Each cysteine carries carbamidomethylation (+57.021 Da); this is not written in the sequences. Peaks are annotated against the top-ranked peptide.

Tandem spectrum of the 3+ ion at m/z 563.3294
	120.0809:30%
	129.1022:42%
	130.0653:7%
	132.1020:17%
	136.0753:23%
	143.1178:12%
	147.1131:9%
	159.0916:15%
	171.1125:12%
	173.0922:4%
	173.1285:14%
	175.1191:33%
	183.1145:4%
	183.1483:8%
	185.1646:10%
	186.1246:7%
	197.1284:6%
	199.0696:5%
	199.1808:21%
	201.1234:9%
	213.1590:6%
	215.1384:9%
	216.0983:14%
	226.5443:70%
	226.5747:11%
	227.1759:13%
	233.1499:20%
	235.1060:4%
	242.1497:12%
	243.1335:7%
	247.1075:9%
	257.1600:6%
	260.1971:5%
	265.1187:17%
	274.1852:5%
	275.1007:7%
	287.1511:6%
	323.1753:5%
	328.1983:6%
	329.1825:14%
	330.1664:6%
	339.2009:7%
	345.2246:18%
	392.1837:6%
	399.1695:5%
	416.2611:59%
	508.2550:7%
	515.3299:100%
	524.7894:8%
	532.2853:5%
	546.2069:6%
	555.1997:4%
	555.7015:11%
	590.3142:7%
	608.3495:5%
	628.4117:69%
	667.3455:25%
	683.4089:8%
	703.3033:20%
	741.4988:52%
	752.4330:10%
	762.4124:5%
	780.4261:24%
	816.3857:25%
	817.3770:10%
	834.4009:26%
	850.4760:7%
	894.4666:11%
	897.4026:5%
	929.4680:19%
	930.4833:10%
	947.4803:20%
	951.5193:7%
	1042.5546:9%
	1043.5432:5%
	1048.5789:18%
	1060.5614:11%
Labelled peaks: {"175.1191": "y(1) +R", "274.1852": "y(2) +V", "345.2246": "y(3) +A", "416.2611": "y(4) +A", "515.3299": "y(5) +V", "628.4117": "y(6) +I", "741.4988": "y(7) +L", "834.4009": "b(7)", "947.4803": "b(8) +I", "1060.5614": "b(9) +L", "257.1600": "y(2)-NH3", "328.1983": "y(3)-NH3", "275.1007": "b(2)-H2O", "703.3033": "b(6)-H2O", "816.3857": "b(7)-H2O", "817.3770": "b(7)-NH3", "929.4680": "b(8)-H2O", "1042.5546": "b(9)-H2O", "1043.5432": "b(9)-NH3", "265.1187": "a(2)", "143.1178": "internal VA-CO", "171.1125": "internal VA", "185.1646": "internal IV-CO", "186.1246": "internal GK", "199.1808": "internal LI-CO", "213.1590": "internal IV", "227.1759": "internal LI", "242.1497": "internal QL", "136.0753": "Y immonium"}
Putative IDs:
* EYDGKQLILIVAAVR, very strong
Mods: none; Error: -0.3 ppm; Bond coverage: 8 of 14; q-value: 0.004; Organism: Fervidobacterium pennivorans; Specificity: one end was not made by the enzyme

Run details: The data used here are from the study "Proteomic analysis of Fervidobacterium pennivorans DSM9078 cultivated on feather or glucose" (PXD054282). The specimen is from Fervidobacterium pennivorans DSM 9078. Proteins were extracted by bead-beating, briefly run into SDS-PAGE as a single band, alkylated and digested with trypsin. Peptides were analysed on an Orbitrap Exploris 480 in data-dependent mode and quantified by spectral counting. Sample conditions: strain: DSM 9078; genome: CP003260. The enzyme used for digestion was trypsin. Tandem mass spectra were obtained on Orbitrap Exploris 480.